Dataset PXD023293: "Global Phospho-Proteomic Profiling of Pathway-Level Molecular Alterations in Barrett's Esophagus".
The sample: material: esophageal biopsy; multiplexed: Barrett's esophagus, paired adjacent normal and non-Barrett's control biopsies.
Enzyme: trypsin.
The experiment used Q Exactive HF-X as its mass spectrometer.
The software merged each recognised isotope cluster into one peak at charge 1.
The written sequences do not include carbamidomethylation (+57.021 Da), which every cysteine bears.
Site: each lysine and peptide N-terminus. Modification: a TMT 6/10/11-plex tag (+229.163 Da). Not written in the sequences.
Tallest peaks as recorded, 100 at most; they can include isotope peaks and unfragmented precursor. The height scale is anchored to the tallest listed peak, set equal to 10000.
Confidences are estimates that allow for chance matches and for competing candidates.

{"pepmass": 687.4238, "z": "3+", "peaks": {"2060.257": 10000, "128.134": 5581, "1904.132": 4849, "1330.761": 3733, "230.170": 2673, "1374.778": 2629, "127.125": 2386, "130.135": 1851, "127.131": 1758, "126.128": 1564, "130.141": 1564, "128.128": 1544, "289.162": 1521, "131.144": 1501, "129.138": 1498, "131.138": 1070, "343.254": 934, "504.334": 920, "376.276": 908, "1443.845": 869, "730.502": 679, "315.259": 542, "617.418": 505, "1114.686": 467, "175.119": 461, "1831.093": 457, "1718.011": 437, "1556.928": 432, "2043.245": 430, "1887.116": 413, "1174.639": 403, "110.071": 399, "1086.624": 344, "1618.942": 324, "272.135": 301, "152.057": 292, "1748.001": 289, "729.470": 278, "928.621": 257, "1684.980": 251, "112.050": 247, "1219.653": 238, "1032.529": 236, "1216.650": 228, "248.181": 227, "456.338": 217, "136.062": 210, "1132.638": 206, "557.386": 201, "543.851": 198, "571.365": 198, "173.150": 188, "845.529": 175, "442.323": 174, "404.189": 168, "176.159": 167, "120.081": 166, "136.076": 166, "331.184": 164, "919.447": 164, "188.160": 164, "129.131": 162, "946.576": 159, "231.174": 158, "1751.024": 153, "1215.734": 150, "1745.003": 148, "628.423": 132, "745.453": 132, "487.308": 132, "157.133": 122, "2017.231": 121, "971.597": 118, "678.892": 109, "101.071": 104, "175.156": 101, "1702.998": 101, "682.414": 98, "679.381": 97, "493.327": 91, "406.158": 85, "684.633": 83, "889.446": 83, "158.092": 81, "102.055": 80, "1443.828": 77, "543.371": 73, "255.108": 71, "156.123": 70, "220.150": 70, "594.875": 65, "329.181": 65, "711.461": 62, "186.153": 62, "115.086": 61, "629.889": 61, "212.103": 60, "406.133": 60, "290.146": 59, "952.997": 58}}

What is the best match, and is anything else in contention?
LVEKGETDLIQK
Certainty: 99%

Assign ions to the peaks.
2060.257 (p); 128.134 (tag reporter); 1330.761 (b8); 230.170 (cleaved tag); 127.125 (tag reporter); 130.135 (tag reporter); 127.131 (tag reporter); 126.128 (tag reporter); 130.141 (tag reporter); 128.128 (tag reporter); 131.144 (tag reporter); 129.138 (tag reporter); 131.138 (tag reporter); 343.254 (b1); 504.334 (y2); 376.276 (y1); 1443.845 (b9); 730.502 (y4); 315.259 (a1); 617.418 (y3); 1114.686 (b6); 1718.011 (y11); 1556.928 (b10); 1618.942 (y10); 928.621 (b4); 1684.980 (b11); 1132.638 (y8); 571.365 (b3); 845.529 (y5); 442.323 (b2); 129.131 (tag reporter); 946.576 (y6); 231.174 (cleaved tag isotope); 1215.734 (b7); 745.453 (y9++); 487.308 (y2-NH3); 101.071 (imm. Q); 493.327 (b5++); 102.055 (imm. E); 543.371 (a3)

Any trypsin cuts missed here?
Cleavage was missed after K4, for a total of 1.

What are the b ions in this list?
b1, b2, b3, b4, b5, b6, b7, b8, b9, b10 and b11.

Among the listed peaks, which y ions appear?
y1, y2, y3, y4, y5, y6, y8, y9, y10 and y11.